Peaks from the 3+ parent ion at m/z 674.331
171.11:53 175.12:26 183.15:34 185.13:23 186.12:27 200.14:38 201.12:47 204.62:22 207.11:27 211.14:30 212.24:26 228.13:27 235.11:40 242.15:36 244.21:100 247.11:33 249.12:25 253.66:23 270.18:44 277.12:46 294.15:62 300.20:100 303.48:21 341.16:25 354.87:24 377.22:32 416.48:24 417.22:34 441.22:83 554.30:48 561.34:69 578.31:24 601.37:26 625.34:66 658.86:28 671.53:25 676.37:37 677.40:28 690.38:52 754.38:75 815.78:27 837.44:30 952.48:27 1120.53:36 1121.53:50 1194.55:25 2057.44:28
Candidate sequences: {"VGIVM[Oxidation]INFDDFEALFM[Oxidation]K": "90%"}
Elemental formula: C93H141N19O27S2
Explained intensity: 40%
Organism: Entamoeba histolytica
Observed mass: 2019.971 Da
Stretches of unproven order: V1-I3, V4-D10, M16-K17
Peak labels:
b3: 270.18
y2-NH3: 277.12
y2: 294.15
y3-CH4SO: 377.22
internal-GIVM[Oxidation]: 417.22
y3: 441.22
y4: 554.30
y5-CH4SO: 561.34
y5: 625.34
y6-CH4SO: 690.38
y6: 754.38
y8-CH4SO: 952.48
b10: 1120.53
b10 iso1: 1121.53

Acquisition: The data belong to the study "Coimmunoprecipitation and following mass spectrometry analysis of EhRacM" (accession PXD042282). Taxonomy: Entamoeba histolytica HM-1:IMSS. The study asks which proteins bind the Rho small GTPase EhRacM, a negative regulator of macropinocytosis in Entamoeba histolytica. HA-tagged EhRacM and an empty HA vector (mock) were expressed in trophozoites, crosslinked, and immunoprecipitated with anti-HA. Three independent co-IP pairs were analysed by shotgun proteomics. Proteolysis was carried out with trypsin. The mass spectrometer used for acquisition was Orbitrap Fusion Lumos.